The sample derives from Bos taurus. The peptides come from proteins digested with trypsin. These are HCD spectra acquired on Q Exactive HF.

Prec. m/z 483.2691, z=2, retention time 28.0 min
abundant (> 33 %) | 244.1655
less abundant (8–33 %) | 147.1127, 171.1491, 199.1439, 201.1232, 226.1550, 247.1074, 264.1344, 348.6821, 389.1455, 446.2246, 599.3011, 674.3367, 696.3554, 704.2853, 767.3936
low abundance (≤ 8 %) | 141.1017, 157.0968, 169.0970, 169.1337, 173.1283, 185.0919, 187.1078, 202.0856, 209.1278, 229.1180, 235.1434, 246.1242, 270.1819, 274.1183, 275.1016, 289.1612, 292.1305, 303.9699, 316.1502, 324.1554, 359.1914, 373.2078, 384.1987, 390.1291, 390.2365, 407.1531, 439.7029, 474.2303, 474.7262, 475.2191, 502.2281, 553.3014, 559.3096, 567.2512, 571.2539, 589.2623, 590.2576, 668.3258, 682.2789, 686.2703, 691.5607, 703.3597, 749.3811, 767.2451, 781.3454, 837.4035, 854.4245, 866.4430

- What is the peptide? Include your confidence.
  {"VVAPPEPEK": 0.95}

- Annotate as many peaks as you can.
  147.1127 [y1], 373.2078 [y3], 599.3011 [y5], 696.3554 [y6], 348.6821 [y6^2], 767.3936 [y7], 384.1987 [y7^2], 199.1439 [b2], 270.1819 [b3], 749.3811 [y7-18], 171.1491 [a2], 324.1554 [int(PPE)]
Likely co-fragmented peptide: QYDISDPK, charge 2, m/z 483.23; its peaks: 244.1655 [y2], 292.1305 [b2], 359.1914 [y3], 407.1531 [b3], 446.2246 [y4], 559.3096 [y5], 674.3367 [y6], 837.4035 [y7]